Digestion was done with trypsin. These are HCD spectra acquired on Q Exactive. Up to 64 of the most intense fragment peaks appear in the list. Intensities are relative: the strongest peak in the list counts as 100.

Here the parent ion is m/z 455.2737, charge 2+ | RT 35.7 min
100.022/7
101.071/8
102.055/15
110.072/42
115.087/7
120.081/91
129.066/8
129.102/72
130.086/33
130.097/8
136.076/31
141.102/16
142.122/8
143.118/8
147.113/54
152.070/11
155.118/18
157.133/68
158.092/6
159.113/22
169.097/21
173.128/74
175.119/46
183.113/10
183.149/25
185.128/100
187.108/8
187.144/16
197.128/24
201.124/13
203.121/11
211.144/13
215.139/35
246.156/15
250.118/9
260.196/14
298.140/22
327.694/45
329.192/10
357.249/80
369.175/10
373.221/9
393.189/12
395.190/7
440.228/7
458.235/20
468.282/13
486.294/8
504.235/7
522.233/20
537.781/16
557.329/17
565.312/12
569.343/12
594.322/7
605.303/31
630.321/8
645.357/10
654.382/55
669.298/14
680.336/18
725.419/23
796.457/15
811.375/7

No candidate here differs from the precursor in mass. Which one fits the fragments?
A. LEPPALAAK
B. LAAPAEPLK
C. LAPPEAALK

B - LAAPAEPLK. How many b and y ions does each candidate match? 2 for A, 10 for B and 5 for C.

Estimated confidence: 99%
Peak identities:
185.128: b2
357.249: y3
129.102: y1-H2O
157.133: a2
654.382: y6
147.113: y1
327.694: y6^2+
130.086: y1-NH3
725.419: y7
298.140: internal PAE
557.329: y5
796.457: y8
102.055: imm(E)
260.196: y2
468.282: y4-H2O
369.175: internal APAE
486.294: y4
395.190: internal PAEP